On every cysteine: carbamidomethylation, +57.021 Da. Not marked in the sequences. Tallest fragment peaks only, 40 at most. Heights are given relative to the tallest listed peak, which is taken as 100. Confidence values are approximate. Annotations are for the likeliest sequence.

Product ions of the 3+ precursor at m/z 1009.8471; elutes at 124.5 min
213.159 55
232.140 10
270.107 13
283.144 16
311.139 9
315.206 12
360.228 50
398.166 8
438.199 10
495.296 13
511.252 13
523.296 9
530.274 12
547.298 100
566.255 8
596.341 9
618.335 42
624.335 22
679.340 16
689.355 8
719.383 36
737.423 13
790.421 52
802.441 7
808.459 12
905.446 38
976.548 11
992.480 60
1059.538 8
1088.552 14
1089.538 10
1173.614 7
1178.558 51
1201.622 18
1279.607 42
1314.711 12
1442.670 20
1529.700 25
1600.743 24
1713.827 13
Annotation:
213.159 → b2
232.140 → y2
270.107 → internal PGD
283.144 → internal FY-CO
311.139 → internal FY
360.228 → b3
398.166 → internal PGDGA
438.199 → internal PAPGD
495.296 → a4
511.252 → internal PGDGAL
523.296 → b4
530.274 → y5-NH3
547.298 → y5
618.335 → y6
719.383 → y7
790.421 → y8
905.446 → y9
992.480 → y10
1178.558 → y11
1201.622 → b12
1279.607 → y12
1314.711 → b13
1442.670 → y13
1529.700 → y14
1600.743 → y15
1713.827 → y16
Sequence: VIFYPAPGDGALLLASYTWSDATAPFAGR, very high, 99%
Modifications: none
Precursor mass error: +0.5 ppm
Share of listed intensity explained: 83%
Cleavages seen: 17 of 28
Neutral mass: 3026.519 Da

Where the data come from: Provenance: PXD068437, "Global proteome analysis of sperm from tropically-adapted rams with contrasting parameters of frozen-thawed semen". Derived from Ovis aries. Cleaved with trypsin. Note that the instrument was Q Exactive Plus.